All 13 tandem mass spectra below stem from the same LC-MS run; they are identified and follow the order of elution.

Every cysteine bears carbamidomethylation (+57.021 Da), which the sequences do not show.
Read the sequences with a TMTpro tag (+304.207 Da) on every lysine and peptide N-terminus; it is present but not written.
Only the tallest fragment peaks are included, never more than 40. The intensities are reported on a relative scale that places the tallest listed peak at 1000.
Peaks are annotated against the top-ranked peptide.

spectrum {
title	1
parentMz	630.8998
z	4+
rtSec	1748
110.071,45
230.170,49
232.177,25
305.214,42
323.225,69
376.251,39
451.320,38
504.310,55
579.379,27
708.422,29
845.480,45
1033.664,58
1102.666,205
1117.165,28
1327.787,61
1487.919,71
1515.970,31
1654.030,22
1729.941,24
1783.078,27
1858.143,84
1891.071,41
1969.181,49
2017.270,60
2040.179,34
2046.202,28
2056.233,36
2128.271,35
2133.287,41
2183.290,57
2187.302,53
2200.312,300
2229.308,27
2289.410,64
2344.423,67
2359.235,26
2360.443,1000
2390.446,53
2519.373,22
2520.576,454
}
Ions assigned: y1 +K at 451.320; y2 +Q at 579.379; y3 +E at 708.422; y4 +H at 845.480; y7 +PLK at 1487.919; y9 +PK at 2017.270; b1 +A at 376.251; b2 +Q at 504.310; b4 +PK at 1033.664; prec at 2520.576; H immonium at 110.071; cleaved tag at 305.214
Candidates:
1. AQPKPLKHEQK [90%]
Bonds covered: 7 of 10; Protein: Nuclear FMR1 interacting protein 2 (Nufip2, D3ZC82); Neutral mass: 2519.570 Da

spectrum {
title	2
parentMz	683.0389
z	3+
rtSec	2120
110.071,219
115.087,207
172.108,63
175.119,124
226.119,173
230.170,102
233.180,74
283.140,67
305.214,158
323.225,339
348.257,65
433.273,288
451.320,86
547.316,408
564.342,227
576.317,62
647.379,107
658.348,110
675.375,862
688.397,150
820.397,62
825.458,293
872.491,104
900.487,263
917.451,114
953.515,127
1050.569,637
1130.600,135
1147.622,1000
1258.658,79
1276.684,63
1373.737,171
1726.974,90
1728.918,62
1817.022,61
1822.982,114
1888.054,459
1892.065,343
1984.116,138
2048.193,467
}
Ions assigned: y1 +R at 175.119; y6 at 688.397; y7 +H at 825.458; y8 +Q at 953.515; y9 +P at 1050.569; y10 +P at 1147.622; b1 +Q at 433.273; b2 +N at 547.316; b3 +Q at 675.375; b5 +PQ at 900.487; y10-NH3 at 1130.600; y11-NH3 at 1258.658; b3-NH3 at 658.348; a3 at 647.379; a5 at 872.491; int(QP) at 226.119; H immonium at 110.071; cleaved tag at 305.214
Candidates:
1. QNQPQPPQHLALSER [99%]
Bonds covered: 9 of 14; Protein: Proline-rich protein 3 (Prr3, Q6MG07); Neutral mass: 2046.095 Da

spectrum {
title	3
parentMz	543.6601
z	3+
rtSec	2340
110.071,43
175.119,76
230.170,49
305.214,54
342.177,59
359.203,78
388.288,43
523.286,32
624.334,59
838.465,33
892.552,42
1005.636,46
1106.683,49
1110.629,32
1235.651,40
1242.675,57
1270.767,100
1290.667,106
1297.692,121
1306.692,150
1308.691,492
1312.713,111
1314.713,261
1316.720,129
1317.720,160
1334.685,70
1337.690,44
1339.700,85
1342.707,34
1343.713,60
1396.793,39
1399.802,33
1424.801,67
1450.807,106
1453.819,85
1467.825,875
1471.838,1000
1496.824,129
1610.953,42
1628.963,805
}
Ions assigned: y1 +R at 175.119; y3 +PS at 359.203; y5 +TK at 892.552; y6 +L at 1005.636; y7 +T at 1106.683; b2 +SM at 523.286; b3 +T at 624.334; b5 +LT at 838.465; b6 +K at 1270.767; y3-NH3 at 342.177; prec at 1628.963; cleaved tag at 305.214
Candidates:
1. SMTLTKPSR [90%]
Bonds covered: 6 of 8; Protein: Rap guanine nucleotide exchange factor 2 (Rapgef2, F1M386); Neutral mass: 1627.958 Da

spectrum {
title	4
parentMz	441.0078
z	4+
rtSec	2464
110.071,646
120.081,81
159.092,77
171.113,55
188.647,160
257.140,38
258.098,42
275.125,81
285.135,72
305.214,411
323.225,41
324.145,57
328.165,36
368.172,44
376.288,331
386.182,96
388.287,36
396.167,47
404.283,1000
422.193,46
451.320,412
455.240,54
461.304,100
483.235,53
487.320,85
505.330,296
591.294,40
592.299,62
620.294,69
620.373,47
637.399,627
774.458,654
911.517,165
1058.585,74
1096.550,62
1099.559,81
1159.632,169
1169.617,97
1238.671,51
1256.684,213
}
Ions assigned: y1 +K at 451.320; y2 +W at 637.399; y3 +H at 774.458; y4 +H at 911.517; y5 +F at 1058.585; y6 +T at 1159.632; y7 +P at 1256.684; b1 +V at 404.283; b2 +T at 505.330; y2-NH3 at 620.373; y7-H2O at 1238.671; b2-H2O at 487.320; a1 at 376.288; int(FH-CO) at 257.140; int(HH) at 275.125; int(FH) at 285.135; int(HW) at 324.145; int(TFH-H2O) at 368.172; int(TFH) at 386.182; int(FHH) at 422.193; int(PTFH) at 483.235; int(PTFHH) at 620.294; H immonium at 110.071; F immonium at 120.081; W immonium at 159.092; cleaved tag at 305.214
Candidates:
1. VTPTFHHWK [99%]
Bonds covered: 8 of 8; Protein: Sprouty-related protein with EVH-1 domain 1 (Spred1, A6HP93); Neutral mass: 1760.002 Da

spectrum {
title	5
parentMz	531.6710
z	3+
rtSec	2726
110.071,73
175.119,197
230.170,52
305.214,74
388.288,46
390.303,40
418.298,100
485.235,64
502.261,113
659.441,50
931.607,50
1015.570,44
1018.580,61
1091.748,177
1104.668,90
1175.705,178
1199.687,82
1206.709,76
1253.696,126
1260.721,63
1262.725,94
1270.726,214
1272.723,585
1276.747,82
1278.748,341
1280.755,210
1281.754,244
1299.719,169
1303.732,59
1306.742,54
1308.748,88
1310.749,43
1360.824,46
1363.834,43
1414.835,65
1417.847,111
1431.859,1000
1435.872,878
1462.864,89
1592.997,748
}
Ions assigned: y1 +R at 175.119; y4 +PTE at 502.261; y7 +GLK at 1104.668; y8 +A at 1175.705; b1 +L at 418.298; b4 +AGL at 659.441; b5 +K at 1091.748; y4-NH3 at 485.235; a1 at 390.303; prec at 1592.997; cleaved tag at 305.214
Candidates:
1. LAGLKPTER [90%]
Bonds covered: 5 of 8; Protein: Vacuolar protein sorting-associated protein 18 homolog (Vps18, F7F0E9); Neutral mass: 1591.991 Da

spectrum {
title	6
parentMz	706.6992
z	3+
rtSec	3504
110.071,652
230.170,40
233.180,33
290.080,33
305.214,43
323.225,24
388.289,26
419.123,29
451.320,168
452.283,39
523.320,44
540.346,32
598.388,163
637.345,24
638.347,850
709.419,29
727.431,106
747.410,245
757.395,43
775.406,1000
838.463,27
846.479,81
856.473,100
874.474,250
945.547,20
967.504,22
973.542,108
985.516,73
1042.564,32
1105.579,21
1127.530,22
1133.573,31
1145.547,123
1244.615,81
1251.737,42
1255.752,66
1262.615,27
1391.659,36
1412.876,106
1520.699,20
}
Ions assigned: y1 +K at 451.320; y2 +F at 598.388; y3 +E at 727.431; y4 +E at 856.473; y5 +E at 985.516; y6 +C at 1145.547; y7 +V at 1244.615; b1 +F at 452.283; b2 +A at 523.320; b3 +D at 638.347; b4 +H at 775.406; b5 +V at 874.474; b6 +V at 973.542; b7 +C at 1133.573; b8 +E at 1262.615; b9 +E at 1391.659; b10 +E at 1520.699; y3-H2O at 709.419; y4-H2O at 838.463; y5-H2O at 967.504; y6-H2O at 1127.530; b4-H2O at 757.395; a4 at 747.410; a5 at 846.479; a6 at 945.547; a7 at 1105.579; int(CE) at 290.080; int(CEE) at 419.123; H immonium at 110.071; cleaved tag at 305.214
Candidates:
1. FADHVVCEEEFK [99%]
Bonds covered: 11 of 11; Protein: Potassium channel subfamily T member 2 (Kcnt2, Q6UVM4); Neutral mass: 2117.076 Da

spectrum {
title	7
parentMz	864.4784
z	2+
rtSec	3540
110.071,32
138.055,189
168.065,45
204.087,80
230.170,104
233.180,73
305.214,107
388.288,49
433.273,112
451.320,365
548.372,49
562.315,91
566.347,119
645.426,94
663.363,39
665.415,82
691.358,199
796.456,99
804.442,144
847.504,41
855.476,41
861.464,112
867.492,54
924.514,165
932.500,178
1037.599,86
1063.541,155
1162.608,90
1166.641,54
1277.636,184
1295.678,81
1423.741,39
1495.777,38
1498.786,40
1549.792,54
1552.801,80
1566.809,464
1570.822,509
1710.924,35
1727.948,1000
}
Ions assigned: y1 +K at 451.320; y2 +D at 566.347; y3 +V at 665.415; y4 +M at 796.456; y5 +A at 867.492; y6 +G at 924.514; y7 +L at 1037.599; y8 +E at 1166.641; y9 +E at 1295.678; b1 +Q at 433.273; b2 +E at 562.315; b3 +E at 691.358; b4 +L at 804.442; b5 +G at 861.464; b6 +A at 932.500; b7 +M at 1063.541; b8 +V at 1162.608; b9 +D at 1277.636; a3 at 663.363; prec-H2O++ at 855.476; prec at 1727.948; cleaved tag at 305.214
Candidates:
1. QEELGAMVDK [99%]
Bonds covered: 9 of 9; Neutral mass: 1726.942 Da

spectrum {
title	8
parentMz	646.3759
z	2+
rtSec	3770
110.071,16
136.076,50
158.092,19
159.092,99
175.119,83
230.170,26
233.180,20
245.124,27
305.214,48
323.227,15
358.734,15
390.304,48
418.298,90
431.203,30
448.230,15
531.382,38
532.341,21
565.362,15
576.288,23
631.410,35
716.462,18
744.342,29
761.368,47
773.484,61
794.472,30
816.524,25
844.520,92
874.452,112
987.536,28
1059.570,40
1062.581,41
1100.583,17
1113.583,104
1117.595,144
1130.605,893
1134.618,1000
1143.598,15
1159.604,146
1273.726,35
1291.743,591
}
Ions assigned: y1 +R at 175.119; y3 +WS at 448.230; y5 +GA at 576.288; y7 +NA at 761.368; y8 +L at 874.452; b1 +I at 418.298; b2 +L at 531.382; b4 +NA at 716.462; b5 +G at 773.484; b6 +A at 844.520; y1-NH3 at 158.092; y2-NH3 at 245.124; y3-NH3 at 431.203; y7-NH3 at 744.342; a1 at 390.304; a6 at 816.524; prec at 1291.743; W immonium at 159.092; cleaved tag at 305.214
Candidates:
1. ILNAGAWSR [99%]
Bonds covered: 6 of 8; Protein: Cullin-5 (Cul5, Q9JJ31); Neutral mass: 1290.737 Da

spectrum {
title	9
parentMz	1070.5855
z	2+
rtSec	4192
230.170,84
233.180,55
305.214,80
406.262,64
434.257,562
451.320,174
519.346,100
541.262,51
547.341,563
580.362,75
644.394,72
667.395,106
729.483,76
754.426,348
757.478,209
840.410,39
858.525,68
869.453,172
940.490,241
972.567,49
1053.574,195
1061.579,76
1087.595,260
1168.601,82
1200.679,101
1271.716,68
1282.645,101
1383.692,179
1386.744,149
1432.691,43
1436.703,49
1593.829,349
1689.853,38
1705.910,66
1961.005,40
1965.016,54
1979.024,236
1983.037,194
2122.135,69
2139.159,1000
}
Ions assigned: y1 +K at 451.320; y2 +E at 580.362; y3 +S at 667.395; y4 +S at 754.426; y5 +D at 869.453; y6 +A at 940.490; y7 +I at 1053.574; y8 +D at 1168.601; y9 +N at 1282.645; y10 +T at 1383.692; y12 +PI at 1593.829; b1 +E at 434.257; b2 +L at 547.341; b3 +P at 644.394; b4 +I at 757.478; b5 +T at 858.525; b6 +N at 972.567; b7 +D at 1087.595; b8 +I at 1200.679; b9 +A at 1271.716; b10 +D at 1386.744; b13 +SSE at 1689.853; a1 at 406.262; a2 at 519.346; a4 at 729.483; prec-H2O++ at 1061.579; int(PITND) at 541.262; cleaved tag at 305.214
Candidates:
1. ELPITNDIADSSEK [99%]
Bonds covered: 13 of 13; Neutral mass: 2139.156 Da

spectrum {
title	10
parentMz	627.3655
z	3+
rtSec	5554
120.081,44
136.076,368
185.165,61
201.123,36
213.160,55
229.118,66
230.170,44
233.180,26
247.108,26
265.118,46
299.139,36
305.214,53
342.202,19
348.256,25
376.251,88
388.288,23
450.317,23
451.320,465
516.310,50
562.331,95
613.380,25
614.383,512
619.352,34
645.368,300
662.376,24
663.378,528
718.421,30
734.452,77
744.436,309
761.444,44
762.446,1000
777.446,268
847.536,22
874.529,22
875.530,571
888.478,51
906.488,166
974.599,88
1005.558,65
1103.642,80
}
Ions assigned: y1 +K at 451.320; y2 +Y at 614.383; y3 +Y at 777.446; y4 +E at 906.488; y5 +V at 1005.558; b1 +A at 376.251; b2 +W at 562.331; b3 +T at 663.378; b4 +V at 762.446; b5 +L at 875.530; b6 +V at 974.599; b7 +E at 1103.642; y4-H2O at 888.478; b3-H2O at 645.368; b4-H2O at 744.436; a1 at 348.256; a4 at 734.452; a5 at 847.536; int(VL-CO) at 185.165; int(TV) at 201.123; int(VL) at 213.160; int(VE) at 229.118; int(LVE) at 342.202; Y immonium at 136.076; cleaved tag at 305.214
Candidates:
1. AWTVLVEYYK [99%]
Bonds covered: 9 of 9; Neutral mass: 1879.075 Da

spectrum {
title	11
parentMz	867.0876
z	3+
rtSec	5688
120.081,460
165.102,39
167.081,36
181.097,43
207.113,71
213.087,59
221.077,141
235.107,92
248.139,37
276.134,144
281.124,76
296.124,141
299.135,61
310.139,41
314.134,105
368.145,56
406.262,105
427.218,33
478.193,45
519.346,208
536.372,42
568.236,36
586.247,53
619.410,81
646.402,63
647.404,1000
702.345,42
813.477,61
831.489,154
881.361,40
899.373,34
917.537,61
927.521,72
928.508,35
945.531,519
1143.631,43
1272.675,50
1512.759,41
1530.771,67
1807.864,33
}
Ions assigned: y2 +SD at 221.077; y3 +F at 368.145; b1 +T at 406.262; b2 +L at 519.346; b3 +Q at 647.404; b5 +PS at 831.489; b6 +N at 945.531; b8 +PT at 1143.631; b9 +E at 1272.675; b12 +GSN at 1530.771; y4-H2O at 478.193; b5-H2O at 813.477; b6-H2O at 927.521; b6-NH3 at 928.508; b12-H2O at 1512.759; a3 at 619.410; a6 at 917.537; int(FS-CO) at 207.113; int(PD) at 213.087; int(FS) at 235.107; int(FQ-CO) at 248.139; int(FQ) at 276.134; int(PSN-H2O) at 281.124; int(PDT-H2O) at 296.124; int(PSN) at 299.135; int(PDT) at 314.134; int(PDTL) at 427.218; int(PTEGSN) at 586.247; int(PDTLFQ) at 702.345; F immonium at 120.081
Candidates:
1. TLQPSNPTEGSNPDTLFQFSD [99%]
Bonds covered: 10 of 20; Protein: Ribosomal protein S6 kinase (Rps6ka5, D3ZY17); Neutral mass: 2598.241 Da

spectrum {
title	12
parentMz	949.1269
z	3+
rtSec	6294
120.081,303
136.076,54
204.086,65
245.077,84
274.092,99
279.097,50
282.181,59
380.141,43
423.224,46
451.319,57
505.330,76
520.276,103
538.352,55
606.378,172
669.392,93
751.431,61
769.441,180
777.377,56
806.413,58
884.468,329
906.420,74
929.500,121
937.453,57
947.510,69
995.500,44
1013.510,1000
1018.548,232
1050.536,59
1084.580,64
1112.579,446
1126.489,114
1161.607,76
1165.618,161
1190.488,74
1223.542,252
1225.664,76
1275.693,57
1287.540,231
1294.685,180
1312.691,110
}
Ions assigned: y10 at 1190.488; y11 +P at 1287.540; b2 +SL at 505.330; b3 +T at 606.378; b4 +Y at 769.441; b5 +D at 884.468; b6 +E at 1013.510; b7 +V at 1112.579; b8 +I at 1225.664; b9 +S at 1312.691; y10-CH4SO at 1126.489; y11-CH4SO at 1223.542; b4-H2O at 751.431; b6-H2O at 995.500; b9-H2O at 1294.685; a7 at 1084.580; int(DE) at 245.077; int(YD) at 279.097; int(PPLD) at 423.224; int(PPPLD) at 520.276; F immonium at 120.081; Y immonium at 136.076
Candidates:
1. SLTYDEVISFVPPPLDQEEM[+15.9949]ES [90%]
Bonds covered: 10 of 21; Protein: Mitogen-activated protein kinase 14 (Mapk14, P70618); Neutral mass: 2844.359 Da

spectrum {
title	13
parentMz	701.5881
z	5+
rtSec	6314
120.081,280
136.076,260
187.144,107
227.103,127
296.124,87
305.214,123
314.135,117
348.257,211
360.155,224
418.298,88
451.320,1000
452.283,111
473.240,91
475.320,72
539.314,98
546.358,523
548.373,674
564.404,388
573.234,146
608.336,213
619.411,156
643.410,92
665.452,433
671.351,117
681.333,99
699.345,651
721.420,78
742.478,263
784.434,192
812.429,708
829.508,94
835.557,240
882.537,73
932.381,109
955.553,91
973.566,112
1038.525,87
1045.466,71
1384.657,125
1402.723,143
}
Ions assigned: y1 +K at 451.320; y2 +P at 548.373; y3 +A at 619.411; b1 +L at 418.298; b2 +G at 475.320; b3 +A at 546.358; b4 +P at 643.410; b5 +V at 742.478; b6 +S at 829.508; b8 +SG at 973.566; b8-H2O at 955.553; F immonium at 120.081; Y immonium at 136.076; cleaved tag at 305.214
Candidates:
1. LGAPVSSGLSDLFDLTSGVGTLSGSYVAPK [90%]
Bonds covered: 10 of 29; Protein: AP-1 complex subunit beta-1 (Ap1b1, P52303); Neutral mass: 3502.904 Da

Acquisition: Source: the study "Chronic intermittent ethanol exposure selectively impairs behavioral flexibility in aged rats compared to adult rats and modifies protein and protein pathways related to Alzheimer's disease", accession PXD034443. Sample from Rattus norvegicus. Experimental condition: material: hippocampus; time: aged (70 weeks old at start); tmt mix: ethanol gavage and water gavage rats; fraction: 18. Cleavage enzyme: trypsin. The instrument used was Q Exactive HF.